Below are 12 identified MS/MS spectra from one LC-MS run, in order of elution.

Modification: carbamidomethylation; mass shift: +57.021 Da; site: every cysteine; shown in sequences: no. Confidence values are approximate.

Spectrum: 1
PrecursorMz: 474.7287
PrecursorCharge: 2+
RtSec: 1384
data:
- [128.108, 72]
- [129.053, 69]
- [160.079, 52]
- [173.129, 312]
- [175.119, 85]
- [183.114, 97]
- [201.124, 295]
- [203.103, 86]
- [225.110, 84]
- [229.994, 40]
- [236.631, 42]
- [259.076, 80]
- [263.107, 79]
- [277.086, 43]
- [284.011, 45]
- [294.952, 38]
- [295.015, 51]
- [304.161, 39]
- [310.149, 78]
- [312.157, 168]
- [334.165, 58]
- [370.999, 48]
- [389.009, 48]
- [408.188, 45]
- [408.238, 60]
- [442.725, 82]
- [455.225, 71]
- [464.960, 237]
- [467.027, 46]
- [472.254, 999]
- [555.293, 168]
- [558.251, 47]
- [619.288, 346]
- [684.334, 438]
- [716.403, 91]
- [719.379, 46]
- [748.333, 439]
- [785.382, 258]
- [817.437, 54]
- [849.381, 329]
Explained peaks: a2 at 173.129, y1 at 175.119, b2-H2O at 183.114, b2 at 201.124, y4 2+ at 236.631, int. EM[+15.9949]-H2O at 259.076, int. EM[+15.9949] at 277.086, y2 at 304.161, y5 2+ at 310.149, b3-H2O at 312.157, y4-NH3 at 455.225, y4 at 472.254, y5-CH4SO at 555.293, y5 at 619.288, y6-CH4SO at 684.334, y6 at 748.333, y7-CH4SO at 785.382, y7 at 849.381
Candidate: VTEM[+15.9949]PAER - firm
Calculated mass: 947.4382 Da | Bond coverage: 6 of 7 | Order taken from the database: P5-A6

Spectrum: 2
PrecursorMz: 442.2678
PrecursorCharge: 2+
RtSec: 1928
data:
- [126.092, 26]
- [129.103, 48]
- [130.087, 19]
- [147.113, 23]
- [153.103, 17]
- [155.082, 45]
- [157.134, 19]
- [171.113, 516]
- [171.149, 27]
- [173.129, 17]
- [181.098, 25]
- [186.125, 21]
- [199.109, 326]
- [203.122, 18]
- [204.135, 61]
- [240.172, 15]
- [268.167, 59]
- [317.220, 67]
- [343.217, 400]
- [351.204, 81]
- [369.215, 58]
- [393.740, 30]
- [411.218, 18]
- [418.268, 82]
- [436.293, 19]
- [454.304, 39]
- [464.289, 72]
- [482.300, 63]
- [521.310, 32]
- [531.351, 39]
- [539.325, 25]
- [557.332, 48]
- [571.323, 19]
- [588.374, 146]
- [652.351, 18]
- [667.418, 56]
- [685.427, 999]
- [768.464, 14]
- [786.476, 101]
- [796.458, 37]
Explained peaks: y1-H2O at 129.103, y1-NH3 at 130.087, y1 at 147.113, int. PG at 155.082, a2 at 171.113, b2-H2O at 181.098, y2-H2O at 186.125, b2 at 199.109, y2 at 204.135, a3 at 268.167, y3 at 317.220, y7 2+ at 343.217, int. TPGL at 369.215, y8 2+ at 393.740, y4 at 418.268, int. PGLTL at 482.300, y5 at 531.351, int. PGLTLG at 539.325, y6 at 588.374, y7-H2O at 667.418, y7 at 685.427, y8-H2O at 768.464, y8 at 786.476
Candidate: PTPGLTLGK - firm
Calculated mass: 882.5175 Da | Bond coverage: 8 of 8 | Order taken from the database: none

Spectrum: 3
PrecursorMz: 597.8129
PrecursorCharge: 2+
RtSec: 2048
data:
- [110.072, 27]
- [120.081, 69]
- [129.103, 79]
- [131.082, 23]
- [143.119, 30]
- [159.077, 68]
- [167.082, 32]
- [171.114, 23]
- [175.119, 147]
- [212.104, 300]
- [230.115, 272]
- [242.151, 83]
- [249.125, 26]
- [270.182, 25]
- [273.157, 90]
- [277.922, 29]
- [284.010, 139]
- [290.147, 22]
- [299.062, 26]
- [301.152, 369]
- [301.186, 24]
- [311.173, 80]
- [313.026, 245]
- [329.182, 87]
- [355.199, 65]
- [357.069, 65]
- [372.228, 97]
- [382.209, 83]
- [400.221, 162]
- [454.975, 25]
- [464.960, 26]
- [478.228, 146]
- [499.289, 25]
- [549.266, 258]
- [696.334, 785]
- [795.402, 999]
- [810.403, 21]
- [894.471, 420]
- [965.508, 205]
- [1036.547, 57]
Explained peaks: Imm-F at 120.081, a2 at 131.082, int. AV-CO at 143.119, b2 at 159.077, int. AV at 171.114, y1 at 175.119, b3-H2O at 212.104, b3 at 230.115, int. AAV at 242.151, int. AVV at 270.182, a4 at 273.157, y2 at 290.147, b4 at 301.152, int. SAAV at 329.182, a5 at 372.228, b5-H2O at 382.209, b5 at 400.221, y4 at 478.228, b6 at 499.289, y5 at 549.266, y6 at 696.334, y7 at 795.402, y8 at 894.471, y9 at 965.508, y10 at 1036.547
Candidate: ASAAVVFASTDR - firm
Calculated mass: 1193.6041 Da | Bond coverage: 9 of 11 | Order taken from the database: A1-S2, S9-T10

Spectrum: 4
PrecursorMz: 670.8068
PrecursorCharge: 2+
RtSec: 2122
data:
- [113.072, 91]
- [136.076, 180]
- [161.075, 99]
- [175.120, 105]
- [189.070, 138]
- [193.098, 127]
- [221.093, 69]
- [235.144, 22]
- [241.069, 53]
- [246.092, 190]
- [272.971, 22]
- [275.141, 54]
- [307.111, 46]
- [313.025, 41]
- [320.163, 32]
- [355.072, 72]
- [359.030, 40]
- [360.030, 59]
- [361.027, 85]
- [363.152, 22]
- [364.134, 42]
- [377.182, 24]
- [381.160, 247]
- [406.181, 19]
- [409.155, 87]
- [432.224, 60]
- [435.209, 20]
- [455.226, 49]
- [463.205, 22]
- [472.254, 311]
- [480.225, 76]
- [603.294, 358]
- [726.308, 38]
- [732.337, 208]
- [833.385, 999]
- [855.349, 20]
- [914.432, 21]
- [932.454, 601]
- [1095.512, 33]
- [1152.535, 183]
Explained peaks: Imm-Y at 136.076, a2 at 161.075, y1 at 175.120, b2 at 189.070, int. GY-CO at 193.098, int. GY at 221.093, b3 at 246.092, int. GYV at 320.163, a4 at 381.160, b4 at 409.155, y4-NH3 at 455.226, y4 at 472.254, y5 at 603.294, y6 at 732.337, y7 at 833.385, y8 at 932.454, y9 at 1095.512, y10 at 1152.535
Candidate: GMGYVTEMPAER - firm
Calculated mass: 1339.5901 Da | Bond coverage: 8 of 11 | Order taken from the database: G1-M2, P9-E11

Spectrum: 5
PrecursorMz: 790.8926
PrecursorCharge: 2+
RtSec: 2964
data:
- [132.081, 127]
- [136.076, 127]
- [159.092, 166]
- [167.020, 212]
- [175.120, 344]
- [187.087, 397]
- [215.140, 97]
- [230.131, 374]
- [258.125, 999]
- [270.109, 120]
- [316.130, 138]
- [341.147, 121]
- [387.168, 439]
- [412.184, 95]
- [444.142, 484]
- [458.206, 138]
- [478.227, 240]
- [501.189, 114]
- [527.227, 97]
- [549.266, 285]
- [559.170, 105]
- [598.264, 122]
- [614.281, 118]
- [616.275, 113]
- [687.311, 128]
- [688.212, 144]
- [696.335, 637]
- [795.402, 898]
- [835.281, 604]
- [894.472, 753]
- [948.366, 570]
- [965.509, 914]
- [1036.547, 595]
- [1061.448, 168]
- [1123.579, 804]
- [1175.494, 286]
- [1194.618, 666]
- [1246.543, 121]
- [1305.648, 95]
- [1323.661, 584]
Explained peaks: Imm-W at 159.092, y1 at 175.120, a2 at 230.131, b2 at 258.125, int. WE at 316.130, b3 at 387.168, b4 at 458.206, y4 at 478.227, b5-H2O at 527.227, y5 at 549.266, b6-H2O at 598.264, b6 at 616.275, b7 at 687.311, y6 at 696.335, y7 at 795.402, y8 at 894.472, y9 at 965.509, y10 at 1036.547, y11 at 1123.579, y12 at 1194.618, y13-H2O at 1305.648, y13 at 1323.661
Candidate: AWEASAAVVFASTDR - firm
Calculated mass: 1579.7631 Da | Bond coverage: 11 of 14 | Order taken from the database: A1-W2, S12-D14

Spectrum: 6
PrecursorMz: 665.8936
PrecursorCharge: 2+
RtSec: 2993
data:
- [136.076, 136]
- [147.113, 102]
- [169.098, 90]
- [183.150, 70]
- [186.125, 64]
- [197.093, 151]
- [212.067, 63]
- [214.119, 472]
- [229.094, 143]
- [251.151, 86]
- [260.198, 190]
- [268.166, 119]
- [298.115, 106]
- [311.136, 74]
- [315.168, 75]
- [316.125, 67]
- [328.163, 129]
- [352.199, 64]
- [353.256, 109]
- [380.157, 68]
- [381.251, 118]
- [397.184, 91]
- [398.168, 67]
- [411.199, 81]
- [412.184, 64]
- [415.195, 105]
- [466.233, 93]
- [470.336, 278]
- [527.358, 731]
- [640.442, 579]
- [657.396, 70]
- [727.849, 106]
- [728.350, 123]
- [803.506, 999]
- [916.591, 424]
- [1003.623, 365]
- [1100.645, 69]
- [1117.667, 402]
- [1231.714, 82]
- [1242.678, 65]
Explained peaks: Imm-Y at 136.076, y1 at 147.113, a2 at 186.125, b2-NH3 at 197.093, b2 at 214.119, int. NN at 229.094, y2 at 260.198, int. LGP at 268.166, int. NNS-H2O at 298.115, b3-NH3 at 311.136, int. NSL at 315.168, int. NNS at 316.125, b3 at 328.163, int. LGPI at 381.251, b4-H2O at 397.184, b4-NH3 at 398.168, b4 at 415.195, y4 at 470.336, y5 at 527.358, y6 at 640.442, y7 at 803.506, y8 at 916.591, y9 at 1003.623, y10-NH3 at 1100.645, y10 at 1117.667, y11 at 1231.714
Candidate: VNNSLYLGPILK - firm
Calculated mass: 1329.7656 Da | Bond coverage: 10 of 11 | Order taken from the database: P9-I10

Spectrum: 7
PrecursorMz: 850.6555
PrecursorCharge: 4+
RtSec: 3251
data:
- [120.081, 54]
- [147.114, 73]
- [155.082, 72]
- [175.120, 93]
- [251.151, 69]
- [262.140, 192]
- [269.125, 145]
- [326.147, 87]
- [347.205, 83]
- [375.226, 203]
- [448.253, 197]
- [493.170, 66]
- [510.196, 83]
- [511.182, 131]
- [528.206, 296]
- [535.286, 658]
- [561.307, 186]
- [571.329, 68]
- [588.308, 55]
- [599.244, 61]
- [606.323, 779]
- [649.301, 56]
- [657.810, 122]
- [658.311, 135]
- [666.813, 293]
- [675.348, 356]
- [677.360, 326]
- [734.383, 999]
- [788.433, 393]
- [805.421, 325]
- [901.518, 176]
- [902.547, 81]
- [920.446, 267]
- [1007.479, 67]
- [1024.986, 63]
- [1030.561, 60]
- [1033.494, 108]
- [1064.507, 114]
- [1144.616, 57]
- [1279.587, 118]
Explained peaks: Imm-F at 120.081, int. PG at 155.082, y1 at 175.120, int. PGN at 269.125, int. PGNG at 326.147, y3 at 347.205, y4 at 448.253, int. PGNGSD at 528.206, y5 at 535.286, y6-H2O at 588.308, y6 at 606.323, y15-H2O 2+ at 657.810, y15-H2O 2+ isotope at 658.311, y15 2+ at 666.813, y7 at 677.360, y8 at 734.383, y9 at 805.421, y10 at 920.446, y11 at 1007.479, y12 at 1064.507
Candidate: AWVTPFTSGDKIGCFALSEPGNGSDAGAASTTAR - good
Calculated mass: 3398.5837 Da | Bond coverage: 12 of 33 | Order taken from the database: A1-E19, P20-N22, T32-A33

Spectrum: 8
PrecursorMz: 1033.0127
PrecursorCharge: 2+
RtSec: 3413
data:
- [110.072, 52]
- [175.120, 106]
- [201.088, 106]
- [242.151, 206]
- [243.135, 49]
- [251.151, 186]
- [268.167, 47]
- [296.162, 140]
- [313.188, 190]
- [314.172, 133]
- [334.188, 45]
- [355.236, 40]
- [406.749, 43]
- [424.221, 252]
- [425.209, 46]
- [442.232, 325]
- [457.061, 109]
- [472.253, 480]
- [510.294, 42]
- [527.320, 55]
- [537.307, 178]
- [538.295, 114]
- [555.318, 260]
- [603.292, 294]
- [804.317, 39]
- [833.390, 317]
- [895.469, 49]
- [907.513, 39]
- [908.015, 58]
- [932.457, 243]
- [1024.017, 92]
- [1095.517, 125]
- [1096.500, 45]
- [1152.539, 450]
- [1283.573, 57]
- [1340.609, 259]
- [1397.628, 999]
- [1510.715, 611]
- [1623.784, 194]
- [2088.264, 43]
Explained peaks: y1 at 175.120, b2 at 201.088, int. IQ at 242.151, b3-H2O at 296.162, int. AIQ at 313.188, b3 at 314.172, int. IQI at 355.236, b4-H2O at 424.221, b4-NH3 at 425.209, b4 at 442.232, y4 at 472.253, a5 at 527.320, b5-H2O at 537.307, b5-NH3 at 538.295, b5 at 555.318, y5 at 603.292, y7 at 833.390, b9-H2O at 895.469, y8 at 932.457, precursor-H2O 2+ at 1024.017, y9 at 1095.517, y10 at 1152.539, y11 at 1283.573, y12 at 1340.609, y13 at 1397.628, y14 at 1510.715, y15 at 1623.784
Candidate: Q[+0.9840]AIQILGGMGYVTEMPAER - firm
Calculated mass: 2064.0020 Da | Bond coverage: 14 of 18 | Order taken from the database: Q1-A2, T13-E14, P16-E18

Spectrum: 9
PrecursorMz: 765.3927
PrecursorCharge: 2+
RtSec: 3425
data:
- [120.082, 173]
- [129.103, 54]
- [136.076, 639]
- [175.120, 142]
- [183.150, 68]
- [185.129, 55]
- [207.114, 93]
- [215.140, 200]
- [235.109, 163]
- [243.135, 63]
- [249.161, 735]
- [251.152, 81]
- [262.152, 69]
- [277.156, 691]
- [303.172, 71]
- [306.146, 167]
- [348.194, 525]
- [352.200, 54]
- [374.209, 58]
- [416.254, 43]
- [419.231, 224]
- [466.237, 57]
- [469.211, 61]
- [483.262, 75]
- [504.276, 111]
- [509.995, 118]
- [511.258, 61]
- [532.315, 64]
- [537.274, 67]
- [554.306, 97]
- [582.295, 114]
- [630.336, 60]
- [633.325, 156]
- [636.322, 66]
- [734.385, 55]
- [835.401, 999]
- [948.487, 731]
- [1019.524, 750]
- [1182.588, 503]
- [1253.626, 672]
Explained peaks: Imm-Y at 136.076, y1 at 175.120, int. LA at 185.129, int. AY-CO at 207.114, int. EI-CO at 215.140, int. AY at 235.109, int. EI at 243.135, a2 at 249.161, y2 at 262.152, b2 at 277.156, int. AYA at 306.146, b3 at 348.194, int. LAYA at 419.231, y8-NH3 2+ at 466.237, a4 at 483.262, y4 at 504.276, b4 at 511.258, b5 at 582.295, y5 at 633.325, y7 at 835.401, y8 at 948.487, y9 at 1019.524, y10 at 1182.588, y11 at 1253.626
Candidate: YLAYAIAMEEISR - firm
Calculated mass: 1528.7596 Da | Bond coverage: 9 of 12 | Order taken from the database: Y1-L2, A7-M8, E10-I11

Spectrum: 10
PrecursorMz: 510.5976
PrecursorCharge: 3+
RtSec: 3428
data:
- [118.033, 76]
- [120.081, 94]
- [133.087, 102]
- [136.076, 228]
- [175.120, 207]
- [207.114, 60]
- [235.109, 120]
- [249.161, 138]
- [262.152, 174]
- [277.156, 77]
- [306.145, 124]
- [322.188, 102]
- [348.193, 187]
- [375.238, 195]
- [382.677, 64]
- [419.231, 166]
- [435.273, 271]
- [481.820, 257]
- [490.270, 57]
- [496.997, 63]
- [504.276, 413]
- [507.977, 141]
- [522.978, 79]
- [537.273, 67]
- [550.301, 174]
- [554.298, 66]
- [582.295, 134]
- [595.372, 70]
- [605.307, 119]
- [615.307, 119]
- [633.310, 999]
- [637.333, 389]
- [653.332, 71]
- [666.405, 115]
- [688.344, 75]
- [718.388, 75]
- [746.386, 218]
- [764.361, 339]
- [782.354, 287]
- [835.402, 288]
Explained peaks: Imm-Y at 136.076, y1 at 175.120, int. AY-CO at 207.114, int. AY at 235.109, a2 at 249.161, y2 at 262.152, b2 at 277.156, int. AYA at 306.145, b3 at 348.193, y3 at 375.238, int. LAYA at 419.231, y4 at 504.276, a5 at 554.298, b5 at 582.295, y5-H2O at 615.307, y6 at 764.361, y7 at 835.402
Candidate: YLAYAIAMEEISR - firm
Calculated mass: 1528.7596 Da | Bond coverage: 9 of 12 | Order taken from the database: Y1-L2, Y4-A5, M8-E9

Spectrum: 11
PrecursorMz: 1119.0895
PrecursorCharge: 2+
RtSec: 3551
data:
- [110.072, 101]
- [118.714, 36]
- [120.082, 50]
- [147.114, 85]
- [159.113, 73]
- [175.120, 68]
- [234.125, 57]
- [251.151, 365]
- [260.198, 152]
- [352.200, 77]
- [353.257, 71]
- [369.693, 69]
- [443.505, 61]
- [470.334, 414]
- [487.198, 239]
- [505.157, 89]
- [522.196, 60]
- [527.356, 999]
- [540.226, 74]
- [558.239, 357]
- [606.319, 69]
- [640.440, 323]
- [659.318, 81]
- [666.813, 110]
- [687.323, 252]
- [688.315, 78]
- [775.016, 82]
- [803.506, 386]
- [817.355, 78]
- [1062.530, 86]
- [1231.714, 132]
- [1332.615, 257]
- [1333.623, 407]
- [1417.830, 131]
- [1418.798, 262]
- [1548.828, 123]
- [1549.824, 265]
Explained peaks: y1 at 147.114, y2 at 260.198, y4 at 470.334, y5 at 527.356, b6-H2O at 558.239, y6 at 640.440, y7 at 803.506, y11 at 1231.714, y13 at 1417.830, y14 at 1548.828
Candidate: CASTGVIMSVNNSLYLGPILK - good
Calculated mass: 2236.1596 Da | Bond coverage: 9 of 20 | Order taken from the database: C1-I7, S9-V10, N11-L14, P18-I19

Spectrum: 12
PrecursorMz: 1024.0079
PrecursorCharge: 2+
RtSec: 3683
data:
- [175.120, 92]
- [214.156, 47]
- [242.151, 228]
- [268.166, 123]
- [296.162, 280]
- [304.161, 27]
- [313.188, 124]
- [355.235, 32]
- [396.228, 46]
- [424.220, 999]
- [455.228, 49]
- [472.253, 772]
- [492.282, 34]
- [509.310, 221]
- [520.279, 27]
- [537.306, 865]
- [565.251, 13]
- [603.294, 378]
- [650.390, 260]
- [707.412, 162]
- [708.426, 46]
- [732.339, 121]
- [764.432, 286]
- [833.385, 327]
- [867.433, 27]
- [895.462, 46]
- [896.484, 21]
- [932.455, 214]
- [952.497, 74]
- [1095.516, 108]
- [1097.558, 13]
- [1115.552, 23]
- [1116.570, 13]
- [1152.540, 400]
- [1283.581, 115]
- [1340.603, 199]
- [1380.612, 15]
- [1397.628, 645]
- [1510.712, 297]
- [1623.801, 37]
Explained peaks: y1 at 175.120, int. IQ-CO at 214.156, int. IQ at 242.151, a3 at 268.166, b3 at 296.162, y2 at 304.161, int. AIQ at 313.188, int. IQI at 355.235, a4 at 396.228, b4 at 424.220, y4-NH3 at 455.228, y4 at 472.253, a5 at 509.310, b5-NH3 at 520.279, b5 at 537.306, y5 at 603.294, b6 at 650.390, b7 at 707.412, y6 at 732.339, b8 at 764.432, y7 at 833.385, y8 at 932.455, b10 at 952.497, y9 at 1095.516, b11-H2O at 1097.558, b11 at 1115.552, y10 at 1152.540, y11 at 1283.581, y12 at 1340.603, y13 at 1397.628, y14 at 1510.712, y15 at 1623.801
Candidate: [-17.0265]-QAIQILGGMGYVTEMPAER - firm
Calculated mass: 2045.9914 Da | Bond coverage: 15 of 18 | Order taken from the database: Q1-I3, P16-A17

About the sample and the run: Organism(s): Homo sapiens. The method of fragmentation was HCD.